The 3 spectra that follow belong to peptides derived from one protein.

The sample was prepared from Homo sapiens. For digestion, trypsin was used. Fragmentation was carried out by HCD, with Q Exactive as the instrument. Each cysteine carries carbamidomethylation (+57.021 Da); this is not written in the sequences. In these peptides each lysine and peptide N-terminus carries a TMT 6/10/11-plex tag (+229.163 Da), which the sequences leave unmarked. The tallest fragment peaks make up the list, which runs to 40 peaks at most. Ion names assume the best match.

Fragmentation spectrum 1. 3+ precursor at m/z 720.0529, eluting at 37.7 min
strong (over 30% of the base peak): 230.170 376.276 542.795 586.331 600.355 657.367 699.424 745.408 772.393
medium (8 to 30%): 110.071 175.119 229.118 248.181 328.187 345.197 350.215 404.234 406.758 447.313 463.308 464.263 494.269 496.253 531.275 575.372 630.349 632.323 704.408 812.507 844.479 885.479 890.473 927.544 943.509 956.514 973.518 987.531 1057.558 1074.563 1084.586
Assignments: 376.276 is y1 +K | 447.313 is y2 +A | 575.372 is y3 +Q | 704.408 is y4 +E | 890.473 is y6 +GE | 987.531 is y7 +P | 494.269 is y7++ | 1084.586 is y8 +P | 542.795 is y8++ | 345.197 is b1 +D | 531.275 is b2 +W | 632.323 is b3 +T | 745.408 is b4 +L | 844.479 is b5 +V | 973.518 is b6 +E | 1074.563 is b7 +T | 230.170 is intact tag
Peptide candidates:
#1 DWTLVETPPGEEQAK | 99%

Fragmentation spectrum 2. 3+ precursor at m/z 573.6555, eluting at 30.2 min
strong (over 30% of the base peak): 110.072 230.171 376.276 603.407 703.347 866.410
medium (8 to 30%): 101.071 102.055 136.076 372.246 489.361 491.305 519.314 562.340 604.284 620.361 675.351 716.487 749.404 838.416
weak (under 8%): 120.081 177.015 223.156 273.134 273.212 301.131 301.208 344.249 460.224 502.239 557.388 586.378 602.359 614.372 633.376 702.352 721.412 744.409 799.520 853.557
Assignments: 376.276 is y1 +K | 489.361 is y2 +L | 603.407 is y3 +N | 716.487 is y4 +I | 460.224 is b2 +DD | 604.284 is b4 +SG | 703.347 is b5 +V | 866.410 is b6 +Y | 502.239 is b7++ +H | 586.378 is y3-NH3 | 675.351 is a5 | 838.416 is a6 | 273.134 is internal-YH-CO | 301.131 is internal-YH | 110.072 is immonium H | 136.076 is immonium Y | 230.171 is intact tag
Peptide candidates:
#1 DDSGVYHINLK | 99%

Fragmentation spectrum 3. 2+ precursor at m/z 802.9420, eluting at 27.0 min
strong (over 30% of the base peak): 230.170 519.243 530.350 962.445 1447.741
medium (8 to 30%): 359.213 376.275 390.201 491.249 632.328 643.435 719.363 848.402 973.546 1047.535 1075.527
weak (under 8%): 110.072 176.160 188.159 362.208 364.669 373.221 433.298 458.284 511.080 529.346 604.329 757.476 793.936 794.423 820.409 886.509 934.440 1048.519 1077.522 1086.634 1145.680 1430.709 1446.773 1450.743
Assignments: 376.275 is y1 +K | 433.298 is y2 +G | 530.350 is y3 +P | 643.435 is y4 +I | 757.476 is y5 +N | 973.546 is y7 +SE | 1086.634 is y8 +I | 390.201 is b1 +C | 519.243 is b2 +E | 632.328 is b3 +I | 719.363 is b4 +S | 848.402 is b5 +E | 962.445 is b6 +N | 1075.527 is b7 +I | 362.208 is a1 | 491.249 is a2 | 604.329 is a3 | 820.409 is a5 | 1047.535 is a7 | 793.936 is prec-H2O++ | 794.423 is prec-NH3++ | 230.170 is intact tag
Peptide candidates:
#1 CEISENIPGK | 99%

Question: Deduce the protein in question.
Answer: Myosin-binding protein C, slow-type (MYBPC1, Q00872).

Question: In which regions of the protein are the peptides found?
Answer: DWTLVETPPGEEQAK (35-49), CEISENIPGK (454-463), DDSGVYHINLK (592-602).

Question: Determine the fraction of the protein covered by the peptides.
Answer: 3% (36 of 1141 residues).